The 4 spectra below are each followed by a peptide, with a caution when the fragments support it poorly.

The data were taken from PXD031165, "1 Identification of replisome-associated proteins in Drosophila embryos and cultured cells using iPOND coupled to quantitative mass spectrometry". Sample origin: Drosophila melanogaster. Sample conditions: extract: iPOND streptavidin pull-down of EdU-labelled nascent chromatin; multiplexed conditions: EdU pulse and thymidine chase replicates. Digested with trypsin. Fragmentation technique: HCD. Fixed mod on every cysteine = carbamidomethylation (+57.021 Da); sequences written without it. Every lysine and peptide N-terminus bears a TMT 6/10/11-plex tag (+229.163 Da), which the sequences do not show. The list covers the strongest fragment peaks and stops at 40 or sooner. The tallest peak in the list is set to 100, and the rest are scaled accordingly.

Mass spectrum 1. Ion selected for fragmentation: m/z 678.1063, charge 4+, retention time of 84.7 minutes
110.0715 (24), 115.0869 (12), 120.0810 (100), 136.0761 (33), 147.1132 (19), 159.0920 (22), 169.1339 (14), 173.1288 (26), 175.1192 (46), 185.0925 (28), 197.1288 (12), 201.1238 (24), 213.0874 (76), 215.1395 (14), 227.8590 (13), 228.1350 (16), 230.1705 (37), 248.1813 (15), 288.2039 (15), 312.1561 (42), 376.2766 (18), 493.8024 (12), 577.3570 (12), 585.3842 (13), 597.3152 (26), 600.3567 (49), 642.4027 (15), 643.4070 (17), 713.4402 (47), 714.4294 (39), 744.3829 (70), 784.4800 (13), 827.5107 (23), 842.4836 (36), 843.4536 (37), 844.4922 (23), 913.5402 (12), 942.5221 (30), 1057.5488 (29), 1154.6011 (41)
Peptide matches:
  VVGDLAQFM(+15.99)VQNDLTADQVLER picked at isotope +3 | 0.60
  another sequence or form | 0.40
Labelled peaks:
ion	m/z
F immonium	120.08
y1	175.12
whole tag	230.17
b4	600.36
b5	713.44
b6	784.48

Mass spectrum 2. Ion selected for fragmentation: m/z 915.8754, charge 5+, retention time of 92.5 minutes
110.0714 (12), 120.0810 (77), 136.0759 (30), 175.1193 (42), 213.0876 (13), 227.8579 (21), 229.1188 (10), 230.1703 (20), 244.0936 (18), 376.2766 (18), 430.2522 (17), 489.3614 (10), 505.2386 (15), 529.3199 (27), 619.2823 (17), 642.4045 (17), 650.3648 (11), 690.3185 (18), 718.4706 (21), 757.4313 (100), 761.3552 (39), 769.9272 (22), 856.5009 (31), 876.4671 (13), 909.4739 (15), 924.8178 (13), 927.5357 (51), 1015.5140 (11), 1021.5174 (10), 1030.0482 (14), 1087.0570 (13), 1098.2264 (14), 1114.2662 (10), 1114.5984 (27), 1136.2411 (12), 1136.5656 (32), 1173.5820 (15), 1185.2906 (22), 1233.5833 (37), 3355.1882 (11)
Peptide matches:
  AEVLDVALQDQIYDQLAQLRPRPSIYDPDFIAANQSDR picked at isotope +2 | 0.50
  AEVLDVALQDQIYDQLAQ(+0.98)LRPRPSIYDPDFIAANQSDR picked at isotope +1 | 0.10
  AEVLDVALQDQIYDQ(+0.98)LAQLRPRPSIYDPDFIAANQSDR picked at isotope +1 | 0.10
  AEVLDVALQ(+0.98)DQIYDQLAQLRPRPSIYDPDFIAANQSDR picked at isotope +1 | 0.10
  another sequence or form | 0.20
Labelled peaks for the leading candidate:
ion	m/z
F immonium	120.08
Y immonium	136.08
y1	175.12
int. DP	213.09
int. EV	229.12
whole tag	230.17
int. QD	244.09
b2	430.25
y4	505.24
b3	529.32
y5	619.28
b4	642.40
y6	690.32
b5	757.43
y7	761.36
b6	856.50
b7	927.54
y9	1021.52
b27+++	1114.27
b27+++ M+1	1114.60
y11	1233.58

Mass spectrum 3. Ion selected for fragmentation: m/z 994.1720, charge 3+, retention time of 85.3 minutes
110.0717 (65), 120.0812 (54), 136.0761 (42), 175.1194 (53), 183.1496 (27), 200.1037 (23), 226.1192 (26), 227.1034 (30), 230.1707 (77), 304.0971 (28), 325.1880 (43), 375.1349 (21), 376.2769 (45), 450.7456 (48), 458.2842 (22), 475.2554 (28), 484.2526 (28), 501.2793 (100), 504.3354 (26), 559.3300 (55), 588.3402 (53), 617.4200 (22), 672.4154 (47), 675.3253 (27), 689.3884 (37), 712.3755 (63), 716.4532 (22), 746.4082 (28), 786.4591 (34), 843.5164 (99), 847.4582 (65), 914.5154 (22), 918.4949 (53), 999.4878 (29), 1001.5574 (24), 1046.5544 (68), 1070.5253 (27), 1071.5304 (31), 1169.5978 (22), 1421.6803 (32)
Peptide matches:
  NMITGTAQMDGAILVVAATDGAM(+15.99)PQTR picked at isotope +2 | 0.85
  NMITGTAQM(+15.99)DGAILVVAATDGAMPQTR picked at isotope +2 | 0.05
PTMs: oxidation on M23; Chemical formula: C121[13C]4H213N34[15N]O42S3
Labelled peaks for the leading candidate:
ion	m/z
y1	175.12
whole tag	230.17
int. MDG	304.10
int. QMD	375.13
b2	475.26
y4-NH3	484.25
y4	501.28
b3	588.34
b4	689.39
y7-CH4SO	712.38
b5	746.41
b6	847.46
b7	918.49
y10-CH4SO	999.49
b8	1046.55
y11-CH4SO	1070.53
y11-CH4SO M+1	1071.53
y12-CH4SO	1169.60

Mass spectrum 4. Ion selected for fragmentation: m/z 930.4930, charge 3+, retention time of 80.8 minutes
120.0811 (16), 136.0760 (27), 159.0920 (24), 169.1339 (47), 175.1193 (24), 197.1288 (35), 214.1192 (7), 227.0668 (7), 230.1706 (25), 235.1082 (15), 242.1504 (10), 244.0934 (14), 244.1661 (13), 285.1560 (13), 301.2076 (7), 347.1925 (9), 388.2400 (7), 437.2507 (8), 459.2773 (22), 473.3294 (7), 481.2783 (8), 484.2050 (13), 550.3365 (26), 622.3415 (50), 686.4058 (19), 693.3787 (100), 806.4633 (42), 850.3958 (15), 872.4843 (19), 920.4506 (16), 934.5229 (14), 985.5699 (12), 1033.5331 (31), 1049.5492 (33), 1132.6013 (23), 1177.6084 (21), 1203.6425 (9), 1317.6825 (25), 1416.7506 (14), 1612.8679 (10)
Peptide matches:
  ASAYALQDQPVVNAVID(-18.01)GTDIVYR | 0.40
  ASAYALQDQPVVNAVIDGTD(-18.01)IVYR | 0.40
  ASAYALQDQPVVNAVIDGT(-18.01)DIVYR | 0.10
Taxon: Drosophila melanogaster
Labelled peaks for the leading candidate:
ion	m/z
Y immonium	136.08
int. PV-CO	169.13
y1	175.12
int. PV	197.13
int. VN	214.12
whole tag	230.17
int. AY	235.11
int. LQ	242.15
int. QD	244.09
int. VNA	285.16
b1	301.21
b2	388.24
y3	437.25
b3	459.28
int. PVVNA	481.28
y4	550.34
b4	622.34
b5	693.38
b6	806.46
y8	920.45
b7	934.52
y9	1033.53
b8	1049.55
y10	1132.60
b9	1177.61
y11	1203.64
y12	1317.68
y13	1416.75
y15	1612.87